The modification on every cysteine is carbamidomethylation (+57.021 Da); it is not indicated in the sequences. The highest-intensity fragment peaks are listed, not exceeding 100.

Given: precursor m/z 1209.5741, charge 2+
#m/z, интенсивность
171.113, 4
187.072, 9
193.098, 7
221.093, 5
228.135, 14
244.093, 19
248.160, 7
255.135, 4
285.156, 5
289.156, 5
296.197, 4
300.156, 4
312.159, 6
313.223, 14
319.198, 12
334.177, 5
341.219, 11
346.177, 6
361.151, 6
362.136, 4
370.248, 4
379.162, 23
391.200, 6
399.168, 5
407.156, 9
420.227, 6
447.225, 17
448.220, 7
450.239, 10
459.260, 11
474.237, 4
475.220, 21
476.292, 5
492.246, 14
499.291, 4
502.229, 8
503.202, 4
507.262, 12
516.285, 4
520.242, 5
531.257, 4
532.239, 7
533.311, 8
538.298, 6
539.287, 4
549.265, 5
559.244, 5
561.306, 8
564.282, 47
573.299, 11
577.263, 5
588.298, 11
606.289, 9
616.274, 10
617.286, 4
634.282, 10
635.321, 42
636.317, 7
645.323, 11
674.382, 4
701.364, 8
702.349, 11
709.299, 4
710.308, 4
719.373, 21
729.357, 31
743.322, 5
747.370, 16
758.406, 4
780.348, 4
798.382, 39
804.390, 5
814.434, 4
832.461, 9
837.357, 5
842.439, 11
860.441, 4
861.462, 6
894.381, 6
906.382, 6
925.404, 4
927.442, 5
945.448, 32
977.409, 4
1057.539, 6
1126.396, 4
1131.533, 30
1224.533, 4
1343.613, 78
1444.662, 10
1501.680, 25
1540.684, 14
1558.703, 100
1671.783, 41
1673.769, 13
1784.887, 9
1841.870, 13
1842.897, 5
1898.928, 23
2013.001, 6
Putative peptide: GEGYLGGLIGGTPDWFYAGGMATK, near certain
Modifications: none | Chemical formula: C111H160N26O33S | Monoisotopic mass: 2417.1362 Da | Mass error: -1.0 ppm | Cleavages seen: 20 of 23 | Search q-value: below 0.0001 | From protein: 1-acylglycerone phosphate reductase (FUG_LOCUS580733, A0A4U9EJQ2) | Location: 236-259 | Measured neutral mass: 2417.134 Da | Residues whose order the peaks leave open: G1-E2, P13-D14, T23-K24
Matched peaks: [(248.160, "y2"), (319.198, "y3"), (450.239, "y4"), (507.262, "y5"), (564.282, "y6"), (635.321, "y7"), (798.382, "y8"), (945.448, "y9"), (1131.533, "y10"), (1343.613, "y12"), (1444.662, "y13"), (1501.680, "y14"), (1558.703, "y15"), (1671.783, "y16"), (1784.887, "y17"), (1898.928, "y19"), (187.072, "b2"), (244.093, "b3"), (407.156, "b4"), (520.242, "b5"), (577.263, "b6"), (634.282, "b7"), (747.370, "b8"), (927.442, "y9-H2O"), (1540.684, "y15-H2O"), (502.229, "b5-H2O"), (616.274, "b7-H2O"), (729.357, "b8-H2O"), (842.439, "b9-H2O"), (1057.539, "b12-H2O"), (379.162, "a4"), (492.246, "a5"), (549.265, "a6"), (606.289, "a7"), (719.373, "a8"), (171.113, "internal LG"), (193.098, "internal GY-CO"), (221.093, "internal GY"), (228.135, "internal LGG"), (334.177, "internal GYL"), (341.219, "internal LGGL"), (391.200, "internal GYLG"), (399.168, "internal PDW"), (709.299, "internal PDWFY")]

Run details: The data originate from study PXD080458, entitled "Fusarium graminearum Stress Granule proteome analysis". Sample organism: Fusarium graminearum. Recorded for this sample: extract: stress granule-enriched fraction. Digestion: trypsin. For these measurements the instrument was Q Exactive.